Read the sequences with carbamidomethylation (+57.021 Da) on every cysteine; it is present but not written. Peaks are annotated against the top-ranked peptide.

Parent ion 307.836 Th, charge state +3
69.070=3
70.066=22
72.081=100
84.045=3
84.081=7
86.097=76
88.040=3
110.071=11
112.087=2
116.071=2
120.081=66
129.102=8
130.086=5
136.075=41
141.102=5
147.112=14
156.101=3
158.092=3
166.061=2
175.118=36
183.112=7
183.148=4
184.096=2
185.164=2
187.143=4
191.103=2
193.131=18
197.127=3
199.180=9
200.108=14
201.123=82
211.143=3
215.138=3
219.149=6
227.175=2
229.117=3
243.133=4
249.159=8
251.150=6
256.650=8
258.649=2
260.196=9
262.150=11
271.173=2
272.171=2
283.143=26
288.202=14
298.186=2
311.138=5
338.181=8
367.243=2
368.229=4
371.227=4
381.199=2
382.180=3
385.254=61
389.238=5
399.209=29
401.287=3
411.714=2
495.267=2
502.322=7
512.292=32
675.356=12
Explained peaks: y1 +R (175.12), y2 +S (262.15), y3 +H (399.21), y3++ (200.11), y4 +L (512.29), y4++ (256.65), y5 +Y (675.36), y5++ (338.18), y6++ +F (411.71), y1-NH3 (158.09), y3-H2O (381.20), y3-NH3 (382.18), y3-H2O++ (191.10), y4-NH3 (495.27), a2 (219.15), LH internal (251.15), FY-CO internal (283.14), FY internal (311.14), immonium V (72.08), immonium L/I (86.10), immonium H (110.07), immonium R-NH3 (112.09), immonium F (120.08), immonium Y (136.08)
Best match: VFYLHSR
Assignment confidence: 99%
Other possibilities: nothing close
Chemical formula: C44H64N12O10 | Explained intensity: 59% | Specificity: one end was not made by the enzyme

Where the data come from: The sample is from Mus musculus. Sample conditions: genotype: wild type. Cleaved with trypsin. The measurements used Q Exactive Plus as the mass spectrometer and HCD for fragmentation.